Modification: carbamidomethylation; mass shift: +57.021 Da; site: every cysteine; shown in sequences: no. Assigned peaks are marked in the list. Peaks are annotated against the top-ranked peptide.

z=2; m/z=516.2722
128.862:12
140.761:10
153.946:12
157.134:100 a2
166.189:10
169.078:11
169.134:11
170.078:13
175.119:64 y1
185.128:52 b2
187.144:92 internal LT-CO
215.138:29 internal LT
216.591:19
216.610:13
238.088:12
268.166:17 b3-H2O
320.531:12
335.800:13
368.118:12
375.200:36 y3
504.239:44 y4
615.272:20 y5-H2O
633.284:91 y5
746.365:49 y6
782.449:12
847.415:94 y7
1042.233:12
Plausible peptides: {"ALTIEEAER": "99%"}
Elemental formula: C43H74N12O17 | Theoretical neutral mass: 1030.5295 Da | Precursor mass error: +0.3 ppm | Bonds covered: 6 of 8 | From protein: Transcription initiation factor IIF subunit alpha (KXV57_001680, A0A9P8NA15) | Position in protein: 294-302 | Protein's organism: Aspergillus fumigatus

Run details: The specimen is from Aspergillus fumigatus CEA10. Conditions of this sample: strain: CEA10; extract: SDS buffer extract. The peptides come from proteins digested with trypsin. Acquisition was done on Q Exactive HF.